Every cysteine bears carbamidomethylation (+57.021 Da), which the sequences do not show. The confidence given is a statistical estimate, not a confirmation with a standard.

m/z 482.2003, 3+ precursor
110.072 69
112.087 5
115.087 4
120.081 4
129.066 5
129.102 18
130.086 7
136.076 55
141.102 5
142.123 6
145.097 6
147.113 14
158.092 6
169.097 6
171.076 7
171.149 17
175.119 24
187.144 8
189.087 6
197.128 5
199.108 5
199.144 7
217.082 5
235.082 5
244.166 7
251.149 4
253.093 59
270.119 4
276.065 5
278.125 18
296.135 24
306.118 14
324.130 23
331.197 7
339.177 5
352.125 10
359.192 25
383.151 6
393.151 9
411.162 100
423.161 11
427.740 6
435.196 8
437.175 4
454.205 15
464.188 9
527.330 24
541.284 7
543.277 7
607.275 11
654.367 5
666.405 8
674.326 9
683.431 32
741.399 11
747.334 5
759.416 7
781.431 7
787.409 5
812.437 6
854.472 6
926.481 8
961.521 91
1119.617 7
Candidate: MNHYEYPEM(+15.99)SK (fairly high, 90%)
Modifications: oxidation on M9
Formula: C62H89N15O21S2
Theoretical neutral mass: 1443.5799 Da
Bond coverage: 3 of 10
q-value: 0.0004
Precursor neutral mass: 1443.579 Da
Residues the ladder does not order: M1-H3, Y4-Y6, P7-S10
Fragment annotation:
110.072 69 immonium H
112.087 5 ?
115.087 4 ?
120.081 4 ?
129.066 5 ?
129.102 18 y1-H2O
130.086 7 y1-NH3
136.076 55 immonium Y
141.102 5 ?
142.123 6 ?
145.097 6 ?
147.113 14 y1
158.092 6 ?
169.097 6 ?
171.076 7 ?
171.149 17 ?
175.119 24 ?
187.144 8 ?
189.087 6 ?
197.128 5 ?
199.108 5 ?
199.144 7 ?
217.082 5 ?
235.082 5 ?
244.166 7 ?
251.149 4 ?
253.093 59 ?
270.119 4 ?
276.065 5 ?
278.125 18 ?
296.135 24 ?
306.118 14 ?
324.130 23 ?
331.197 7 ?
339.177 5 ?
352.125 10 ?
359.192 25 ?
383.151 6 b3
393.151 9 ?
411.162 100 ?
423.161 11 ?
427.740 6 ?
435.196 8 ?
437.175 4 ?
454.205 15 ?
464.188 9 ?
527.330 24 ?
541.284 7 ?
543.277 7 y5-CH4SO
607.275 11 y5
654.367 5 ?
666.405 8 ?
674.326 9 ?
683.431 32 ?
741.399 11 ?
747.334 5 ?
759.416 7 ?
781.431 7 ?
787.409 5 ?
812.437 6 ?
854.472 6 ?
926.481 8 ?
961.521 91 ?
1119.617 7 ?

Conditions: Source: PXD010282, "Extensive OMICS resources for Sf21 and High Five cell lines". The study covers Spodoptera frugiperda and Trichoplusia ni. Recorded for this sample: strain: Sf21; material: cells; extract: tryptic peptides, high pH reversed-phase prefractionated; method: MaxQuant Andromeda peak list, HCD FTMS. Proteolysis: trypsin. Fragments with a clear isotope pattern were recalculated as singly charged ions.